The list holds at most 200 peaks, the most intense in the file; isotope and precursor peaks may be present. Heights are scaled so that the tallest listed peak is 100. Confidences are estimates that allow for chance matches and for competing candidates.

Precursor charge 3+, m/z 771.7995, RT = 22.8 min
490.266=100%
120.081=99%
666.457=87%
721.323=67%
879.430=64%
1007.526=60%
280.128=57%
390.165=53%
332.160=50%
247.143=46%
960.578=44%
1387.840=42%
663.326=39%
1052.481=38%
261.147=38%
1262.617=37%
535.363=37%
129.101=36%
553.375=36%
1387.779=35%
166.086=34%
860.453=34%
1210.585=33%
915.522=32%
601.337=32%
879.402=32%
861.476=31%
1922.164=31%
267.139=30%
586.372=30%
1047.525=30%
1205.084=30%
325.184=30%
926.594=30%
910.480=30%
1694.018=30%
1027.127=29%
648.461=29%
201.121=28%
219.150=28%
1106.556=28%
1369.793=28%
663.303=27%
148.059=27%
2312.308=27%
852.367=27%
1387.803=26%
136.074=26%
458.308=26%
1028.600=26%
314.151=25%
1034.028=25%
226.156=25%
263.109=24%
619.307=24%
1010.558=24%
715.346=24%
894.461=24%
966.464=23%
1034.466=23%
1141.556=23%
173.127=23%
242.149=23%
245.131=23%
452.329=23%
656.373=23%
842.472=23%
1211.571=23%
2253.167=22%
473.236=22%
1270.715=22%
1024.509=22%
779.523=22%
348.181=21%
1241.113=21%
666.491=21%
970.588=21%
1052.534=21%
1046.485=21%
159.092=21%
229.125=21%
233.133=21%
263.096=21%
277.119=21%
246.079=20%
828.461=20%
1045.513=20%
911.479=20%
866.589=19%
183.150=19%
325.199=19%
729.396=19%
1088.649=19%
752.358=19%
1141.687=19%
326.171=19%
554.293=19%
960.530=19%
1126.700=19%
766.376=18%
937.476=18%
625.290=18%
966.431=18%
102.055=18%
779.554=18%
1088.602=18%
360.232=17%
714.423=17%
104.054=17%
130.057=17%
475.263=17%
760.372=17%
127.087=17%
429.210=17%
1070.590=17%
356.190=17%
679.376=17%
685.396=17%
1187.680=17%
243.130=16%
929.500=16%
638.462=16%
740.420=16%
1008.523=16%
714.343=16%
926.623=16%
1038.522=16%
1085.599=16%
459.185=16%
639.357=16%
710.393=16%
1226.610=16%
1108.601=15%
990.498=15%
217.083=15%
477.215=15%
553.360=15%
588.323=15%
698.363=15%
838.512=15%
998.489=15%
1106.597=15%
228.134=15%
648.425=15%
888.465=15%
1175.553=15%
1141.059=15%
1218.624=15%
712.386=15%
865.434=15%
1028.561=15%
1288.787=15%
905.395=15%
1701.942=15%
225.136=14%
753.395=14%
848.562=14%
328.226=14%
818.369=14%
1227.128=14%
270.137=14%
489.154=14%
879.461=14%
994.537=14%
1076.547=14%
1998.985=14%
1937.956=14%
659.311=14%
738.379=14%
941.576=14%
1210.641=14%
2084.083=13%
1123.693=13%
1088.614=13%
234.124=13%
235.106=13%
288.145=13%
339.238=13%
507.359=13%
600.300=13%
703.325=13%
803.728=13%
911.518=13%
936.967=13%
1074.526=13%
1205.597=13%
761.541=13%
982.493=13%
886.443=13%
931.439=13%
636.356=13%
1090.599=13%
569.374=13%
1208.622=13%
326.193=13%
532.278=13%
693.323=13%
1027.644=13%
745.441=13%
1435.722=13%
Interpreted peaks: 148.059 y1 +E, 261.147 y2 +L, 926.594 y8, 1126.700 y10 +TV, 247.143 b2 +FV, 360.232 b3 +L, 861.476 b7, 1088.614 b9 +VQ, 1187.680 b10 +V, 1387.803 b12 +TV, 970.588 b17²⁺, 1027.127 b18²⁺ +I, 243.130 y2-H2O, 714.423 b6-H2O, 1070.590 b9-H2O, 1270.715 b11-H2O, 636.356 b11-NH3²⁺, 1369.793 b12-H2O, 685.396 b12-H2O²⁺, 1922.164 b17-H2O, 219.150 a2, 102.055 immonium E, 120.081 immonium F
Hits:
1. FVLPKFEVQVTVPKIITILE (confidence 90%)
Modified residues: none
Elemental formula: C113H185N23O28
Calculated mass: 2312.3759 Da
Share of listed intensity explained: 14%
Bond coverage: 9 of 19
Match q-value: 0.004
From protein: Alpha-2-macroglobulin (A2M, P01023)

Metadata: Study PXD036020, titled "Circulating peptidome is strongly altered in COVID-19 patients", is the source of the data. Source species: Homo sapiens. Untargeted peptidomics of human citrate plasma to examine how circulating peptides change with SARS-CoV-2 infection and COVID-19 severity. Plasma from severe and mildly symptomatic hospitalised COVID-19 patients was compared with SARS-CoV-2 negative controls. Plasma peptides enriched on QAE Sephadex A-25 anion exchange resin, eluted with 0.5% formic acid, heat-desorbed at 60 °C, C18 SPE desalted; reversed-phase C18 LC-MS/MS in positive ion mode. Sample details: material: citrate plasma; extract: peptides (anion exchange enrichment, C18 SPE); clinical group: SARS-CoV-2 negative control. The peptides were analyzed without enzymatic digestion. The instrument used was Q Exactive Plus.